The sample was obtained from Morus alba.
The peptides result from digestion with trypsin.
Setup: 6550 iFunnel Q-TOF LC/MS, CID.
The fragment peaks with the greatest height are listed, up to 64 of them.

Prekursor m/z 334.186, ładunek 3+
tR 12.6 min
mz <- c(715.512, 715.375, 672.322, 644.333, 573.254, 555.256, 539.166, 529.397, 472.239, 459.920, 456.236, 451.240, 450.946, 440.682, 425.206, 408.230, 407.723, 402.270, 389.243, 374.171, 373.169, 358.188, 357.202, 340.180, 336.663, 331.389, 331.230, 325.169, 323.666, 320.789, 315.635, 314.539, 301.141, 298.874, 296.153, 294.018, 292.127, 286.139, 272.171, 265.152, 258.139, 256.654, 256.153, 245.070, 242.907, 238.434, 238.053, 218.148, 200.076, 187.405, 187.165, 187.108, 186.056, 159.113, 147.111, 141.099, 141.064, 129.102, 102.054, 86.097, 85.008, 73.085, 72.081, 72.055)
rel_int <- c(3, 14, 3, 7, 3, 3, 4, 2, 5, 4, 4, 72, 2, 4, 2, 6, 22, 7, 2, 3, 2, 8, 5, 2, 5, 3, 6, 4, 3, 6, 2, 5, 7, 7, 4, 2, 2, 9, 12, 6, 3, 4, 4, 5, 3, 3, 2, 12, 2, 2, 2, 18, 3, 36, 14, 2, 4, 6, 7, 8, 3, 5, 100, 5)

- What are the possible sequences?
  VSVADEKPR
Certainty: very high, 99%

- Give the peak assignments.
  272.171 y2, 644.333 y5, 715.375 y6, 358.188 y6^2+, 407.723 y7^2+, 451.240 y8^2+, 187.108 b2, 472.239 b5, 256.153 y4-H2O^2+, 159.113 a2, 286.139 internal-VAD, 373.169 internal-DEK, 72.081 immonium V, 102.054 immonium E, 73.085 immonium V 13C

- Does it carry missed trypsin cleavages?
  Missed cleavages: none.

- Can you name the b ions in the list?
  b2 and b5.